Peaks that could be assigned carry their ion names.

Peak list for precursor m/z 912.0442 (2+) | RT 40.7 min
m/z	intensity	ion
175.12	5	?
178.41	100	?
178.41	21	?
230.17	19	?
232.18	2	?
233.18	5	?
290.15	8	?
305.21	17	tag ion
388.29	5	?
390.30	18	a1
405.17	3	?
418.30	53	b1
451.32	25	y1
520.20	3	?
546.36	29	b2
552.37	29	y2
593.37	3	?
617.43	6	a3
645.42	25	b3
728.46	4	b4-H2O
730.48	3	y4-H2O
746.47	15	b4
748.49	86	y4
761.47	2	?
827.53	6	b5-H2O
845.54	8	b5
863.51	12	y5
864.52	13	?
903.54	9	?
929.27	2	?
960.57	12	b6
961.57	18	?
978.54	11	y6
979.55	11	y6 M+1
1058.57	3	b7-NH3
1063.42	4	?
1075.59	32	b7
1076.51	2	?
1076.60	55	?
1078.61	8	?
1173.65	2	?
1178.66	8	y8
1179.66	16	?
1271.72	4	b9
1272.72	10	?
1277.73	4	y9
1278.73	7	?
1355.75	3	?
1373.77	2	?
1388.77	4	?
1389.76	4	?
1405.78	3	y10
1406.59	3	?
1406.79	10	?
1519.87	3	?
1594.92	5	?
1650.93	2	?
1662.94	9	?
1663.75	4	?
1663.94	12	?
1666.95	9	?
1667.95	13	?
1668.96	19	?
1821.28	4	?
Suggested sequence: [TMTpro]-IQVTVDDPVTK[TMTpro]
ID confidence: 99%
Not ruled out: none close
Mods: a TMTpro tag on the N-terminus and a TMTpro tag on K11 | Formula: C69[13C]14H141N15[15N]4O25 | Theoretical neutral mass: 1822.0697 Da | Bond coverage: 9 of 10 | Species: Homo sapiens | Observed mass: 1822.074 Da | Residues the ladder does not order: P8-V9

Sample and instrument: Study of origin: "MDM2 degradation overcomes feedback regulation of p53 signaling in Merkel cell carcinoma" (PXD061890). Sample species: Homo sapiens. Protease for the digest: trypsin. Instrument and fragmentation method: Orbitrap Fusion Lumos, HCD.